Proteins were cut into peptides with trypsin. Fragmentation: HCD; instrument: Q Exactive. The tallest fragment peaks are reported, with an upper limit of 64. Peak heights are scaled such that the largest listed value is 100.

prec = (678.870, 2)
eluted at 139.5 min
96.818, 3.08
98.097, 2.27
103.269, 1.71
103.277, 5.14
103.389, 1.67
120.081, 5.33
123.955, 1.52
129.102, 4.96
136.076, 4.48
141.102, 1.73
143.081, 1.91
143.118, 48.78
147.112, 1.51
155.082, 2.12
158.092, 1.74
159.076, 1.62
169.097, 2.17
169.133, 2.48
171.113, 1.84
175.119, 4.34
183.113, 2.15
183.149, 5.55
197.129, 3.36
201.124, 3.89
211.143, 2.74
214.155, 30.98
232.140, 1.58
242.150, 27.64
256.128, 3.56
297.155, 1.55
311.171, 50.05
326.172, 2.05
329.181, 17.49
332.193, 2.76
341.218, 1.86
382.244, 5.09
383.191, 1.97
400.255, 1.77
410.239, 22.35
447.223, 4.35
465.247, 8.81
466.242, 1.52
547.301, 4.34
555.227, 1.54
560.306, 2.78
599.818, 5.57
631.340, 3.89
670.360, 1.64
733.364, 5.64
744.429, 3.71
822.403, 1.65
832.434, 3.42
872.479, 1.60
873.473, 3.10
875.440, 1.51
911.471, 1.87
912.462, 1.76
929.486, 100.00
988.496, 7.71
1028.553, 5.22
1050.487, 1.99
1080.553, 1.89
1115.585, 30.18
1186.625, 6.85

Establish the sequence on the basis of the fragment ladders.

For precursor m/z 678.870 and charge 2+: neutral mass 1355.725 Da.

y series, read from the C-terminus, starting from water plus a proton (19.018):
y1 175.119: +156.101 = R
y2 232.140: +57.021 = G
y ion 547.301: +315.161 = residues not identified by this step
y ion 733.364: +186.063 = a mass that would fit W, or A + D, or E + G
y ion 832.434: +99.070 = V
y ion 929.486: +97.052 = P
y ion 1028.553: +99.067 = V
y ion 1115.585: +87.032 = S
y ion 1186.625: +71.040 = A
Mass difference, last y ion to MH+: 170.11 = L/I with the terminal +57.02

b ions: N-terminus first, starting mass one proton (1.007):
b1 171.113: +170.106 = L/I with the terminal +57.02
b2 242.150: +71.037 = A
b3 329.181: +87.031 = S

The steps fix (+57.02)-LASVPV{186.063}{315.161}GR, where a mass stands for residues that they leave open. Leu and Ile weigh the same, so both are written L.

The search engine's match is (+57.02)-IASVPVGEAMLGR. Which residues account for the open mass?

The gap of 186.063 is GE, calculated 186.064.
The gap of 315.161 is AML, calculated 315.162.
Peptide mass: 1355.723 Da (calculated).

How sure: fairly confident, 90%
Peaks accounted for: 143.118 [a1], 158.092 [y1-NH3], 159.076 [internal-AS], 169.133 [internal-VP-CO], 171.113 [b1], 175.119 [y1], 197.129 [internal-VP], 214.155 [a2], 232.140 [y2], 242.150 [b2], 311.171 [b3-H2O], 329.181 [b3], 383.191 [internal-PVGE], 410.239 [b4-H2O], 465.247 [y9^2+], 547.301 [y5], 670.360 [precursor-NH3^2+], 733.364 [y7], 832.434 [y8], 911.471 [y9-H2O], 912.462 [y9-NH3], 929.486 [y9], 1028.553 [y10], 1115.585 [y11], 1186.625 [y12]